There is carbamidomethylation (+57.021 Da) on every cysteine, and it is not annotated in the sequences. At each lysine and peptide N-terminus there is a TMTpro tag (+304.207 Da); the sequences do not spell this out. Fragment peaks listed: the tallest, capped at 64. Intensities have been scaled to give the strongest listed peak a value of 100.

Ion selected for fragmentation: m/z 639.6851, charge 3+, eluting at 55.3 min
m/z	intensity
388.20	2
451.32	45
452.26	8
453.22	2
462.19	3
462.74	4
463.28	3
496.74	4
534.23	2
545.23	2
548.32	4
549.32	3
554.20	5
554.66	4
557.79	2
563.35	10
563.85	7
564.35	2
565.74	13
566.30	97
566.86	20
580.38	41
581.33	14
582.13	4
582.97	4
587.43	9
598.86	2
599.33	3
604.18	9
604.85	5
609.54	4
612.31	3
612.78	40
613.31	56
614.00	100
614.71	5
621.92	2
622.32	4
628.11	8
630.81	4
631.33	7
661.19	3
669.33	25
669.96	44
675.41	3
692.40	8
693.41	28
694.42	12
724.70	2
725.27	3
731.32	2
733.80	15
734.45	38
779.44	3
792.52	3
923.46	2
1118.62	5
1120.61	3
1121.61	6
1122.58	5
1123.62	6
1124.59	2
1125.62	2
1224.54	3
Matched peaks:
451.32: y1+
580.38: y2+
612.78: b11++
693.41: y3+
669.33: b12++
733.80: b13++
581.33: y2+ M+1
694.42: y3+ M+1
563.35: b10++ or y2-NH3+
452.26: y1+ M+1
779.44: b6+
1224.54: b11+
792.52: y4+
1125.62: b10+
534.23: b3+
923.46: b8+
Interpretation: AASSASGSSDVLEK [0.99]
Molecular formula: C68[13C]14H139N17[15N]4O30
Theoretical neutral mass: 1916.0348 Da
Error: -0.7 ppm
Matched intensity: 32%
Cleavages seen: 7 of 13
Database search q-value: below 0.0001
Observed mass: 1916.033 Da
Order taken from the database: A1-S3, S4-S6, G7-S8, S9-D10

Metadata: Sampled organism(s): Streptomyces formicae. Conditions of this sample: material: whole-cell biomass; medium: SFM agar; time: 5 days growth. Enzymatic digestion was performed using trypsin. MS/MS on Orbitrap Eclipse, fragmentation by CID. Fragment masses are of low resolution, good to about 0.5 m/z.